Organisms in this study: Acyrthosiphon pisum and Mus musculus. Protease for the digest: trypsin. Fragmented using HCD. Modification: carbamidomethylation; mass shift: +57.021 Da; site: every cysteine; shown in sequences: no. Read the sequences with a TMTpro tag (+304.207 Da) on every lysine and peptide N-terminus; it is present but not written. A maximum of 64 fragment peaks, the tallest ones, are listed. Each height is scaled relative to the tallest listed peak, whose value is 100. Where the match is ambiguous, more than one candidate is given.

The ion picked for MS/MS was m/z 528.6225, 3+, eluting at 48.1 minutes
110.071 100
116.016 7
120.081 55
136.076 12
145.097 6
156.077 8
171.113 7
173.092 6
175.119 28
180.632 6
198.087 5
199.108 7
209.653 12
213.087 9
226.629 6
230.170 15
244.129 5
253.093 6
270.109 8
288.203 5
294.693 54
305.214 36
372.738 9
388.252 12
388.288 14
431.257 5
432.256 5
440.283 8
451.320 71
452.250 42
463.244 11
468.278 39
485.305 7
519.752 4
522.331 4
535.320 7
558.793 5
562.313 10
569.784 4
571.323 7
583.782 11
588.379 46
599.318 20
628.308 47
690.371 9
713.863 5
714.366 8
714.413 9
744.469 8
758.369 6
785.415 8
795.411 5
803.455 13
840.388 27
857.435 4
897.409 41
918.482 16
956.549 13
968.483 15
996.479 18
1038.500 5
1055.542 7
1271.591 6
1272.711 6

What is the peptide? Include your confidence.
  YCPDGVHK (99%)

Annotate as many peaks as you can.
{"immonium H": 110.07, "immonium Y": 136.08, "int. PD": 213.09, "int. PDG": 270.11, "y2 2+": 294.69, "tag ion": 305.21, "y4 2+": 372.74, "a1": 440.28, "y1": 451.32, "b1": 468.28, "y7 2+": 558.79, "y2": 588.38, "b2": 628.31, "y4": 744.47, "b4": 840.39, "b5": 897.41, "y6": 956.55, "a6": 968.48, "b6": 996.48}

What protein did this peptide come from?
Serine/threonine-protein kinase VRK1 (Vrk1, Q80X41, Mus musculus), residues 204 to 211.